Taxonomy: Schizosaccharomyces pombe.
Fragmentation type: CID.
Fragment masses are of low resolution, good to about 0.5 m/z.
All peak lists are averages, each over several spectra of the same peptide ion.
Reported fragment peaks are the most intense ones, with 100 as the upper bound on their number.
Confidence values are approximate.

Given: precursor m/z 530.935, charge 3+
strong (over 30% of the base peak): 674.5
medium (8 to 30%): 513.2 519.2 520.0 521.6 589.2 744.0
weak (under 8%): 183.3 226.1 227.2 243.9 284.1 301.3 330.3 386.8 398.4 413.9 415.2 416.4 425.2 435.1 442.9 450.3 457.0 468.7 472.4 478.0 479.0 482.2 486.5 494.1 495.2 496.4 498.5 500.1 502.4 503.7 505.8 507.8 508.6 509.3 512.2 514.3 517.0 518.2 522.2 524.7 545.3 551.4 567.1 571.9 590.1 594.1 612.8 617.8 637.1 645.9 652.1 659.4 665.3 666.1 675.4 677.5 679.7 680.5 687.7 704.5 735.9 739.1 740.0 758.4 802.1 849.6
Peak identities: 226.1 [b(2)-H2O], 386.8 [y(6)^2], 507.8 [y(8)^2], 545.3 [y(4)], 589.2 [y(9)^2], 659.4 [y(5)], 674.5 [y(11)^2], 739.1 [y(12)^2]
Candidates:
* NEGLYEIINNFHK [0.99]
Modifications: none | Molecular formula: C72H107N19O22 | Backbone bonds with an ion: 7 of 12